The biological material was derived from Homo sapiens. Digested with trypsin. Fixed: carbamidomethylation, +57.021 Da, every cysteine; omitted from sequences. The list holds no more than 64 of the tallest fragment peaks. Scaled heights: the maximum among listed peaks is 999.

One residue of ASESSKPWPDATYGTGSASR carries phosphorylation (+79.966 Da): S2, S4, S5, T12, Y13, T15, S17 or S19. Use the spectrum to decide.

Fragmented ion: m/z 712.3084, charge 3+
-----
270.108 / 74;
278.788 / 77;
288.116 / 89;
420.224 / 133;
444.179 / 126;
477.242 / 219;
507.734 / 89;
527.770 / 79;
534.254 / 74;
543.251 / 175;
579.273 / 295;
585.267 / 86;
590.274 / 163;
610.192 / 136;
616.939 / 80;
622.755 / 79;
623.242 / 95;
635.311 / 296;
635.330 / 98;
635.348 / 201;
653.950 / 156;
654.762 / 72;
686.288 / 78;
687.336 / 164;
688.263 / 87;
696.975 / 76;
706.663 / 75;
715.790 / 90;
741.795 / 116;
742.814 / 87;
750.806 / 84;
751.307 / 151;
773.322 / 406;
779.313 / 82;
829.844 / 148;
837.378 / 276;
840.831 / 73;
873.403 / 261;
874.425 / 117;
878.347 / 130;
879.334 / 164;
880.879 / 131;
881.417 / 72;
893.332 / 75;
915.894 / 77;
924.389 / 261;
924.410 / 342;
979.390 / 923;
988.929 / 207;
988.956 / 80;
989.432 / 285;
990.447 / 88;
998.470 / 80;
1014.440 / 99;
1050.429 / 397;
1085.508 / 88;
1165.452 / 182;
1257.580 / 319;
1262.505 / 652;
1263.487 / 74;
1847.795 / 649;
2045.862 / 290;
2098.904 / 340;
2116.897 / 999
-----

The modified residue is Y13: ASESSKPWPDATY[Phospho]GTGSASR. Supporting ion data: y8 at 878.347 and b12 at 1257.580. Fit: Y13, not T12. The assignment to Y13 agrees with y7 at 635.311, b13²⁺ at 750.806 and b14²⁺ at 779.313, while the assignment to T15 does not. The fragment evidence, y5 at 477.242, y7 at 635.311 and b15²⁺ at 829.844, agrees with Y13 but not with S17.

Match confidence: 99%
Fragment matches: b3-H2O (270.108) | b3 (288.116) | y4 (420.224) | b5-H2O (444.179) | y5 (477.242) | b10²⁺ (543.251) | b6 (590.274) | y12-H2O²⁺ (622.755) | y12-NH3²⁺ (623.242) | y7 (635.311) | b7 (687.336) | y13-H2O²⁺ (715.790) | b13-H2O²⁺ (741.795) | b13²⁺ (750.806) | b13²⁺+i (751.307) | y14²⁺ (773.322) | b14²⁺ (779.313) | b15²⁺ (829.844) | y15²⁺ (837.378) | b8 (873.403) | y8 (878.347) | y16²⁺ (880.879) | y17-NH3²⁺ (915.894) | y17²⁺ (924.410) | y9 (979.390) | y18²⁺ (988.929) | y18²⁺+i (989.432) | y10 (1050.429) | b10 (1085.508) | y11 (1165.452) | b12 (1257.580) | y12 (1262.505) | y17 (1847.795) | y19-H2O (2045.862)